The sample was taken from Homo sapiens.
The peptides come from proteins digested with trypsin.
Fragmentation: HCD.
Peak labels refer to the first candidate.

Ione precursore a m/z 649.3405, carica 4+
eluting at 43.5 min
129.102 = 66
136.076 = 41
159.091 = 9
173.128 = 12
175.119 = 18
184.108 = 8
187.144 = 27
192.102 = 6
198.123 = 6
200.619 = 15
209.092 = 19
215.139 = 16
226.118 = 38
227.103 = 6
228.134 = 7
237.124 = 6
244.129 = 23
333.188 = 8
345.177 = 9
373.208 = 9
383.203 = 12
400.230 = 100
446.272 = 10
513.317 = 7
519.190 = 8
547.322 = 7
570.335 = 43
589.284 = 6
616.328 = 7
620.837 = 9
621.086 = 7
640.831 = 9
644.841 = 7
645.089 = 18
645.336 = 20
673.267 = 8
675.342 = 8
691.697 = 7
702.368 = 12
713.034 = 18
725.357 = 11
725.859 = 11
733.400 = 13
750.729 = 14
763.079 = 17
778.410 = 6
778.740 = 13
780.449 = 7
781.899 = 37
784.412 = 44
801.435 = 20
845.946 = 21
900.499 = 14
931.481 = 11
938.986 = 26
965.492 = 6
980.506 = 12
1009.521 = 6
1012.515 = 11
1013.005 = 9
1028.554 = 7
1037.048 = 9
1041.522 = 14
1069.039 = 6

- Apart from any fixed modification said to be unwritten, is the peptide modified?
  Yes. Reportable: oxidation on M6.

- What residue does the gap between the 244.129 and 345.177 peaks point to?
  Gap: 101.048 | Match: threonine (T) | Residue mass: 101.048

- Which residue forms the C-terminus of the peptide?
  R (arginine).

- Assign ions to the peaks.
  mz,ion
175.12,y1
400.23,y3
200.62,y3++
513.32,y4
570.34,y5
733.40,y6
725.36,y12++
781.90,y13++
845.95,y14++
938.99,y15++
675.34,y16+++
1069.04,y17++
713.03,y17+++
750.73,y18+++
784.41,y19+++
244.13,b2
345.18,b3
931.48,b15++
1013.01,b16++
1041.52,b17++
383.20,y3-NH3
1037.05,y17-CH4SO++
226.12,b2-H2O
227.10,b2-NH3
644.84,precursor-H2O++++
645.09,precursor-NH3++++
187.14,internal TI-CO
215.14,internal TI
136.08,imm(Y)
159.09,imm(W)
645.34,precursor-NH3++++ iso1
725.86,y12++ iso1

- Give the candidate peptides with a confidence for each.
  DKTIIM(ox)WKLTRDETNYGIPQR (0.99)